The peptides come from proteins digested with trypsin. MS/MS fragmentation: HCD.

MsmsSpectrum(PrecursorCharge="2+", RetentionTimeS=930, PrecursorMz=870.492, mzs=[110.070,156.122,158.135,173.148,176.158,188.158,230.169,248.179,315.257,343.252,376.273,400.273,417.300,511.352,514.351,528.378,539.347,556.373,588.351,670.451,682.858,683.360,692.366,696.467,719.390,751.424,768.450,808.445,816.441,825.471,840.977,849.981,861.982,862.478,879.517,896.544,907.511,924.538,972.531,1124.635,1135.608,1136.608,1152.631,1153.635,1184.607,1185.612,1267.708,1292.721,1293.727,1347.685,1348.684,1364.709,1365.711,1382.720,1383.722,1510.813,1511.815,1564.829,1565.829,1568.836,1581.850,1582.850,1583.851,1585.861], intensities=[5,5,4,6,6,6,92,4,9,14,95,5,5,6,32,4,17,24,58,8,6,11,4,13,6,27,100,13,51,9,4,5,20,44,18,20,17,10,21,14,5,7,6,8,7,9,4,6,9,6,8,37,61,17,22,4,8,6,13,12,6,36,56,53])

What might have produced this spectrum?
(tmt)-LGRPDGVPMPDK(tmt)
Match probability: 0.99
Not ruled out: none in contention

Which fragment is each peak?
y1 at 376.273, y3 at 588.351, y4 at 719.390, y5 at 816.441, y7 at 972.531, y9 at 1184.607, b1 at 343.252, b2 at 400.273, b3 at 556.373, b5 at 768.450, b6 at 825.471, b7 at 924.538, b9 at 1152.631, b11 at 1364.709, b11^2+ at 682.858, b3-NH3 at 539.347, b5-NH3 at 751.424, b6-NH3 at 808.445, b7-NH3 at 907.511, b9-NH3 at 1135.608, b11-NH3 at 1347.685, a1 at 315.257, a3 at 528.378, a7 at 896.544, a9 at 1124.635, precursor-NH3^2+ at 861.982, cleaved tag at 230.169, b9-NH3 isotope at 1136.608, b9 isotope at 1153.635, y9 isotope at 1185.612, b11-NH3 isotope at 1348.684, b11 isotope at 1365.711